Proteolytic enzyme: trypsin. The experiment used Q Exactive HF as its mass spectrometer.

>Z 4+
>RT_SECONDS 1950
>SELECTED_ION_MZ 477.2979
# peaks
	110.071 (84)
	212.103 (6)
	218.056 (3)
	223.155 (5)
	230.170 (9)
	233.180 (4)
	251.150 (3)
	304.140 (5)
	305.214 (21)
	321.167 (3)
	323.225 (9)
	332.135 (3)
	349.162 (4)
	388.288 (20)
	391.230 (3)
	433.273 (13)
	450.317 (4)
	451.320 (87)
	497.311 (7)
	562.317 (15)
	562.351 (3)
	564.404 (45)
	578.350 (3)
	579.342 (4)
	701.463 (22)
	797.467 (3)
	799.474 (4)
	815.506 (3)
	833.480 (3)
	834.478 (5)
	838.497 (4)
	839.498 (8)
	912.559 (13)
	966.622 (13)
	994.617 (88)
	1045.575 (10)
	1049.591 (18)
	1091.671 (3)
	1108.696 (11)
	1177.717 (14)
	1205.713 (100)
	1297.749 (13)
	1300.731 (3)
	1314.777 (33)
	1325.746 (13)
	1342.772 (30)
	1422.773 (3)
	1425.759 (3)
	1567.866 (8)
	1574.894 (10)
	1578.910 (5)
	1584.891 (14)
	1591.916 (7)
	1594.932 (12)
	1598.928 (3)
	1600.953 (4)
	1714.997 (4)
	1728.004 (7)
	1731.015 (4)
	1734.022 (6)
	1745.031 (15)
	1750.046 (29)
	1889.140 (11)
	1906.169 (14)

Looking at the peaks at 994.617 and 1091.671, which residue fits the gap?
The gap comes to 97.054. The residue that fits is proline (P), residue mass 97.053.

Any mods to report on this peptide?
Yes, it has a TMTpro tag on the N-terminus, a TMTpro tag on K3 and a TMTpro tag on K8.

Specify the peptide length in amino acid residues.
A total of 8 residues.

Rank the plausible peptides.
[+304.2071]-QEK[+304.2071]PNHIK[+304.2071] (prob. 99%)

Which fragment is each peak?
immonium H = 110.071, int PN = 212.103, int HI-CO = 223.155, int HI = 251.150, tag ion = 305.214, int PNH = 349.162, b1 = 433.273, y1 = 451.320, b2 = 562.317, int EK[+304.2071] = 562.351, y2 = 564.404, y3 = 701.463, y4 = 815.506, y5 = 912.559, a3 = 966.622, b3 = 994.617, b4 = 1091.671, a5 = 1177.717, b5 = 1205.713, a6 = 1314.777, b6-NH3 = 1325.746, b6 = 1342.772, p = 1906.169